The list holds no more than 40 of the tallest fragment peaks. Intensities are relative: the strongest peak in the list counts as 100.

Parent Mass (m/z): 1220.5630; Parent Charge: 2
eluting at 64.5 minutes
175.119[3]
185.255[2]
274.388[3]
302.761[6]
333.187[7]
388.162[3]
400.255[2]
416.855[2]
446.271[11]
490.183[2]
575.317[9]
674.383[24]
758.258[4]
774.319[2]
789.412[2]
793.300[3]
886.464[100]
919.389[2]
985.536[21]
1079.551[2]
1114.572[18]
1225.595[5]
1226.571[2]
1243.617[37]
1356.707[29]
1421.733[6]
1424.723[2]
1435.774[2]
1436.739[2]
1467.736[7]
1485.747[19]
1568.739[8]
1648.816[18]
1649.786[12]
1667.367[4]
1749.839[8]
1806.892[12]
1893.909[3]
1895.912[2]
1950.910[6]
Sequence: WSTDGSGTYEIEEVPDVELGTR (very strong, 99%)
Monoisotopic mass: 2439.1078 Da
Error: +1.5 ppm
Intensity explained: 83%
Cleavages seen: 17 of 21
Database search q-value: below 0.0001
Source protein: Heat shock protein 75 kDa, mitochondrial (Trap1, A1Z6L9)
Species: Drosophila melanogaster
Order not fixed by the main ion series: W1-D4, G20-T21
Peak identities:
| m/z | ion |
|---|---|
| 175.119 | y1 |
| 333.187 | y3 |
| 446.271 | y4 |
| 575.317 | y5 |
| 674.383 | y6 |
| 789.412 | y7 |
| 886.464 | y8 |
| 985.536 | y9 |
| 1114.572 | y10 |
| 1243.617 | y11 |
| 1356.707 | y12 |
| 1485.747 | y13 |
| 1648.816 | y14 |
| 1749.839 | y15 |
| 1806.892 | y16 |
| 1893.909 | y17 |
| 1950.910 | y18 |
| 1225.595 | y11-H2O |
| 1467.736 | y13-H2O |
| 774.319 | b8-H2O |

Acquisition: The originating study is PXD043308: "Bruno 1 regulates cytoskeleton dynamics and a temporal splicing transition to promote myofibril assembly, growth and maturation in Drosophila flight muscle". The sample derives from Drosophila melanogaster. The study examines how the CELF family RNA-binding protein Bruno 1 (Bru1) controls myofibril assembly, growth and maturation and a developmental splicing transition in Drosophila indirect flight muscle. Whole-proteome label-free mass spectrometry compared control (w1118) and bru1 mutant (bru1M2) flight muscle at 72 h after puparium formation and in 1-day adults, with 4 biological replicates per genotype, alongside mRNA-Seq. Sample details: material: flight muscle. Digestion was done with trypsin. Note that the data were acquired on Q Exactive HF with HCD fragmentation.